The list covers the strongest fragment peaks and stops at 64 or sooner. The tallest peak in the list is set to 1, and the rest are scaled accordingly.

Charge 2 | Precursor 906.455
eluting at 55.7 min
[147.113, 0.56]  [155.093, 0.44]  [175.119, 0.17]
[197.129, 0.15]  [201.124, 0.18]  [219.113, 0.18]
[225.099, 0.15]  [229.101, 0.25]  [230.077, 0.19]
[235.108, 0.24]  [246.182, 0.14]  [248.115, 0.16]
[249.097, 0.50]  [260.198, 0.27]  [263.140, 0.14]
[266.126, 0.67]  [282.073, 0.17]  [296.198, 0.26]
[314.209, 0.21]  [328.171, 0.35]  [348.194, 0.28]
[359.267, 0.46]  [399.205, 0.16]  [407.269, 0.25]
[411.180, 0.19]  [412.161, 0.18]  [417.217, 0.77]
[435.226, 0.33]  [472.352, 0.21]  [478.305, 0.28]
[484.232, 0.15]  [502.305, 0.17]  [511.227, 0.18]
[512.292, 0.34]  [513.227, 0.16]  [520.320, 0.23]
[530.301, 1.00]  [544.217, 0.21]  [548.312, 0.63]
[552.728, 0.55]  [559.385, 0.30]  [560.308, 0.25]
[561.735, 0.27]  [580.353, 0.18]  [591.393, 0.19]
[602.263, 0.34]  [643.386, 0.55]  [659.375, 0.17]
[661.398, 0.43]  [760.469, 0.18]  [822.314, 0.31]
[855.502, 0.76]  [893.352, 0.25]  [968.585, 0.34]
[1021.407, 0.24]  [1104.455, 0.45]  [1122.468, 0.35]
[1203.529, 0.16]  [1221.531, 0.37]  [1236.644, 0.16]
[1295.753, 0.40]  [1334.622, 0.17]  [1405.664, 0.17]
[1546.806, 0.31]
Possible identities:
* HQYDYDAQTVIAFLK	confident
Mods: none | Matched intensity: 41% | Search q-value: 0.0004 | Stretches of unproven order: H1-Q2, Y3-D4, Y5-D6
Labelled peaks: y1 (147.113), b2-H2O (248.115), b2-NH3 (249.097), y2 (260.198), b2 (266.126), internal TVI-H2O (296.198), internal TVI (314.209), y3 (407.269), b3-H2O (411.180), b3-NH3 (412.161), y4 (478.305), b4 (544.217), b9-H2O++ (552.728), b9++ (561.735), y5 (591.393), b10-H2O++ (602.263), b6 (822.314), b7 (893.352), b8 (1021.407), b9-H2O (1104.455), b9 (1122.468), b10-H2O (1203.529), b10 (1221.531), b11 (1334.622), b12 (1405.664), y13 (1546.806)

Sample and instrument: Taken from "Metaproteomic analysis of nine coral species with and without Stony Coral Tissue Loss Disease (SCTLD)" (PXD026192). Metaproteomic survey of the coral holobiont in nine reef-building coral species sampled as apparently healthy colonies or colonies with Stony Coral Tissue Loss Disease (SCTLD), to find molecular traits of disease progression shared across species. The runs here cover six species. Sample details: organism: Meandrina meandrites; material: coral nubbin (tissue with skeleton). Proteolysis: trypsin. The instrument in this experiment was Orbitrap Fusion Lumos.